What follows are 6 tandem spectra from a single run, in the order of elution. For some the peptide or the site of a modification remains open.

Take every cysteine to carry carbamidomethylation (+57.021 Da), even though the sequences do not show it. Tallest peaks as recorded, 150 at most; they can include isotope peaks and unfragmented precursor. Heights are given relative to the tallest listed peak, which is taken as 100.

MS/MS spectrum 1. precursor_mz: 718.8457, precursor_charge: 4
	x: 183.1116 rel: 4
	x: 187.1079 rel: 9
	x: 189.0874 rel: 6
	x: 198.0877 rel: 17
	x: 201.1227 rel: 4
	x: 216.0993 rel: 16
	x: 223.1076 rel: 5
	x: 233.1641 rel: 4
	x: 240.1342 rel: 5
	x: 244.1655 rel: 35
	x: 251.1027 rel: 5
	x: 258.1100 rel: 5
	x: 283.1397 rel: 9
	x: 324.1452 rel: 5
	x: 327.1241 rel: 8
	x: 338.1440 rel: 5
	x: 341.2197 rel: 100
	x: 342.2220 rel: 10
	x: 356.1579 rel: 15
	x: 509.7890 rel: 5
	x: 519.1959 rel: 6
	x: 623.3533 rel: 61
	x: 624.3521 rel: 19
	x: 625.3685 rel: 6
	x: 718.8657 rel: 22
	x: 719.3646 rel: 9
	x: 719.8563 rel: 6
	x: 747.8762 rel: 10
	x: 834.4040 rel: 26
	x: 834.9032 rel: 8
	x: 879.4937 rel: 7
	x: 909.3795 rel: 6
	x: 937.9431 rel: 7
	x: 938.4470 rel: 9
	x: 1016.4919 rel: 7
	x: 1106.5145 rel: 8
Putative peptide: ASQSVSTSSYSYMHWYQQKPGQPPK [90%]
Calculated mass: 2871.3286 Da | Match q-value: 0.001 | Residues the ladder does not order: A1-T7, S8-Y10, S11-Q17, Q18-K19, P20-Q22, P24-K25
Fragment assignments: y2 244.1655; y3 341.2197; y6 623.3533; y8 879.4937; y15^2 937.9431; y18^2 1106.5145; b4-H2O 356.1579; internal-SV 187.1079; internal-ST 189.0874; internal-SQ-H2O 198.0877; internal-SQ 216.0993; internal-SY-CO 223.1076; internal-SY 251.1027; internal-PGQ 283.1397; internal-HW 324.1452; y3 isotope 342.2220; y6 isotope 624.3521; y15^2 isotope 938.4470

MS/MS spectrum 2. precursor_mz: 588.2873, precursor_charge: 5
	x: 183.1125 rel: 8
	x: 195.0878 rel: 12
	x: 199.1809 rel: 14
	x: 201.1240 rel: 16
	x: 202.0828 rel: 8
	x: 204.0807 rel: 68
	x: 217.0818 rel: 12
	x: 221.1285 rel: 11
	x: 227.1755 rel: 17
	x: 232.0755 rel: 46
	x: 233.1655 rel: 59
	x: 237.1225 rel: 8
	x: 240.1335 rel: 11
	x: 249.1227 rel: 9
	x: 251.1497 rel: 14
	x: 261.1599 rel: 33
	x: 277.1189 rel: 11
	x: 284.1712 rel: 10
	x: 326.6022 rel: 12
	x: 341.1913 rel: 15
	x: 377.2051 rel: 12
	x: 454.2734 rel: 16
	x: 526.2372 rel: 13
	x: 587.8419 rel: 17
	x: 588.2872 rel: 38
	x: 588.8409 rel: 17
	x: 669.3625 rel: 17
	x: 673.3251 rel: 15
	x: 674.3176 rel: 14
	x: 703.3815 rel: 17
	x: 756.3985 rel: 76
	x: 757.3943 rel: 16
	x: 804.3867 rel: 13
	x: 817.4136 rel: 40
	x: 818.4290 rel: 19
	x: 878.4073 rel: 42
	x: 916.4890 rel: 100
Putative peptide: CAFEVAAHDQGAHVTYIDPVSSQIGHK [60%]
Fragment assignments: y2 284.1712; y3 341.1913; y4 454.2734; y6 669.3625; y7 756.3985; b2 232.0755; a2 204.0807

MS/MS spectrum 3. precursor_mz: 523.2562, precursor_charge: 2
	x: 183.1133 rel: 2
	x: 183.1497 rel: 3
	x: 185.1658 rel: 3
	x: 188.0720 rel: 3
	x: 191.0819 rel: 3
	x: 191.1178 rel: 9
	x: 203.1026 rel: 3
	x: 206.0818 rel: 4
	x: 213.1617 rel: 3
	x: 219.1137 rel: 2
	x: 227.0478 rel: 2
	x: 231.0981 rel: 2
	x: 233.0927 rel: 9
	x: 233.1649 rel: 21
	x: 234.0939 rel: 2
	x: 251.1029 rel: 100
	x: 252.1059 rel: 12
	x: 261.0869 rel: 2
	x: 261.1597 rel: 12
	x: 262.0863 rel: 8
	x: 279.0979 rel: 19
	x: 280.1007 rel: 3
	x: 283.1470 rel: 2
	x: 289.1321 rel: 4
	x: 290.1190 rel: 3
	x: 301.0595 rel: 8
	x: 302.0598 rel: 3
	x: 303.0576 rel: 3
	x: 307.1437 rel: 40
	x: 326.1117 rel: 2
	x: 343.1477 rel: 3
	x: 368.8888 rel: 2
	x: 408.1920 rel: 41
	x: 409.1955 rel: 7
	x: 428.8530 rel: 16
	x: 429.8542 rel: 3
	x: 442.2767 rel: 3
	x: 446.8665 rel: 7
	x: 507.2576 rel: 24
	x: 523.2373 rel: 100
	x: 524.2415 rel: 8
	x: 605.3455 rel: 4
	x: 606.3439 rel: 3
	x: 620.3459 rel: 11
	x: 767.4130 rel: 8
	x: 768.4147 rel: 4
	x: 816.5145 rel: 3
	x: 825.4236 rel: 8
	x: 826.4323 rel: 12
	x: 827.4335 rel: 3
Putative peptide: DYFIVTCK [99%]
Calculated mass: 1044.4950 Da | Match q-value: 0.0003 | Residues the ladder does not order: D1-Y2, C7-K8
Fragment assignments: y2 307.1437; y3 408.1920; y4 507.2576; y5 620.3459; y6 767.4130; b2 279.0979; y2-H2O 289.1321; y2-NH3 290.1190; b2-H2O 261.0869; a2 251.1029; internal-IV-CO 185.1658; internal-IV 213.1617; internal-FI-CO 233.1649; internal-FI 261.1597; internal-TC 262.0863; a2 isotope 252.1059; b2 isotope 280.1007; y3 isotope 409.1955; y6 isotope 768.4147

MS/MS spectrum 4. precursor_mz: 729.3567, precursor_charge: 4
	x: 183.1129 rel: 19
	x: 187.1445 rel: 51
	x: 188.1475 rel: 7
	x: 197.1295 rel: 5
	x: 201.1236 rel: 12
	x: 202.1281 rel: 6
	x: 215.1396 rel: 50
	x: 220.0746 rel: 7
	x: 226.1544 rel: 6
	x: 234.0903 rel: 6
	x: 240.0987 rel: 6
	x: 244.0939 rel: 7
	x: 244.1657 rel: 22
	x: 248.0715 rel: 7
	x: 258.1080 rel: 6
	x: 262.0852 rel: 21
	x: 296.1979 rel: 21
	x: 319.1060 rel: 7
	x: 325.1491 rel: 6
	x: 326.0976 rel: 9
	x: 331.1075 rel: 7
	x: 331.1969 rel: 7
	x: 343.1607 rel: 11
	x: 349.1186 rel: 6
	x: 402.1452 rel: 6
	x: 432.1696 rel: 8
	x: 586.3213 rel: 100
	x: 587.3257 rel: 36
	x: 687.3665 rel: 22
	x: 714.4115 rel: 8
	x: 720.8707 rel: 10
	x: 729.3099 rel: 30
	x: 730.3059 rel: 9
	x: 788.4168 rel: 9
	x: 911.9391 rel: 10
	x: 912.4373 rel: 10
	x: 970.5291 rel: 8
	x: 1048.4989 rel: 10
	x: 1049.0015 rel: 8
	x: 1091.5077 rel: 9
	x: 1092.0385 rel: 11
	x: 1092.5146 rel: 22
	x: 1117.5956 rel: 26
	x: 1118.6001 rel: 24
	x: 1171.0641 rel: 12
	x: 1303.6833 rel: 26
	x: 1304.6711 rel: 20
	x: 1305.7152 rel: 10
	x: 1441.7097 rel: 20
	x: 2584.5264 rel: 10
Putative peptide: VTITCSASSSVSYMHWFQQKPGTSPK [90%]
Calculated mass: 2913.3789 Da | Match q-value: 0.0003 | Residues the ladder does not order: V1-T2, I3-A7, S8-M14, P21-T23, P25-K26
Fragment assignments: y2 244.1657; y3 331.1969; y6 586.3213; y7 714.4115; y9 970.5291; y10 1117.5956; y11 1303.6833; y12^2 720.8707; y19^2 1091.5077; b2 201.1236; y2-H2O 226.1544; b2-H2O 183.1129; b3-H2O 296.1979; internal-TI-CO 187.1445; internal-TI-H2O 197.1295; internal-TI 215.1396; internal-CS-CO 220.0746; internal-TC-CO 234.0903; internal-CS 248.0715; internal-TC 262.0852; internal-CSA 319.1060; internal-TCS-H2O 331.1075; internal-PGTS 343.1607; internal-TCS 349.1186; internal-YMH 432.1696; internal-TI-CO isotope 188.1475; y6 isotope 587.3257; y10 isotope 1118.6001

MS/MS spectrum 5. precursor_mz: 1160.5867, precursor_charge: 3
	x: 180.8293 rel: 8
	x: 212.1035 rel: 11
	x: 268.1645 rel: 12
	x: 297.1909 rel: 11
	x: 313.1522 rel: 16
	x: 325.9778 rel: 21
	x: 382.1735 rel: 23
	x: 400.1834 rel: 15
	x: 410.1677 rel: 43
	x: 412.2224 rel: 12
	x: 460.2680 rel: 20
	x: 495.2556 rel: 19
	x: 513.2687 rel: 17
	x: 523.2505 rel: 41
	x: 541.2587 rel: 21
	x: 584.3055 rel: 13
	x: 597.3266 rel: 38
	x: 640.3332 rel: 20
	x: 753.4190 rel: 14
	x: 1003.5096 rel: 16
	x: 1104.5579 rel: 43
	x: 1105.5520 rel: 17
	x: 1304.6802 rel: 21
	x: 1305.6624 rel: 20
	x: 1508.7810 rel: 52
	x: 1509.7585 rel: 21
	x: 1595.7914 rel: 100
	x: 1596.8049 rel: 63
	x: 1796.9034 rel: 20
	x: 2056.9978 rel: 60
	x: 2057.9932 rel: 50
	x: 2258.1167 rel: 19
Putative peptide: ESGPGLVAPSQSLSITCTVSGFSLTSYGVHWVR [90%]
Calculated mass: 3478.7191 Da | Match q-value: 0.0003 | Residues the ladder does not order: E1-L6, A8-I15, T16-V19, G21-F22, S23-L24, S26-Y27, G28-V29, W31-R33
Fragment assignments: y3 460.2680; y4 597.3266; y6 753.4190; y8 1003.5096; y9 1104.5579; y11 1304.6802; y13 1508.7810; y14 1595.7914; y18 2056.9978; b6 541.2587; b7 640.3332; b5-H2O 410.1677; b6-H2O 523.2505; a6 513.2687; internal-GPG 212.1035; internal-PGL 268.1645; internal-PSQ 313.1522; internal-PSQS 400.1834; y9 isotope 1105.5520; y14 isotope 1596.8049; y18 isotope 2057.9932

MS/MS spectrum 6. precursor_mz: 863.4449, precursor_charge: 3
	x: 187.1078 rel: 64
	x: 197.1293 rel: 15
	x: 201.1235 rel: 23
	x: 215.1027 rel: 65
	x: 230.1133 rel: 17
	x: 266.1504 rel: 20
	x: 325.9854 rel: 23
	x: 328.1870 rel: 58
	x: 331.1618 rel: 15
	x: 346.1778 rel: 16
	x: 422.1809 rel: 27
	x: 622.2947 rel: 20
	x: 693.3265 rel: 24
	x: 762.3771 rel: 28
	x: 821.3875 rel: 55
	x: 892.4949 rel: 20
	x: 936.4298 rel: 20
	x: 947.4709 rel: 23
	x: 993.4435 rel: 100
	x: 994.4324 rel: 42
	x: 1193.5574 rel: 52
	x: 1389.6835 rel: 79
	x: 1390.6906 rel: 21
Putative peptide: DVLMTQTPLSLPVSLGDQASISCR [90%]
Calculated mass: 2587.2986 Da | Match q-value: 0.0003 | Residues the ladder does not order: D1-V2, M4-L11, P12-V13, S14-L15, S20-I21, S22-R24
Fragment assignments: y3 422.1809; y5 622.2947; y6 693.3265; y7 821.3875; y8 936.4298; y9 993.4435; y11 1193.5574; y13 1389.6835; b2 215.1027; b3 328.1870; a2 187.1078; internal-PV 197.1293; internal-LS 201.1235; internal-TQ 230.1133; internal-TQT 331.1618; internal-LMT 346.1778; y13 isotope 1390.6906

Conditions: The peptides result from digestion with trypsin. Acquired on Q Exactive with HCD.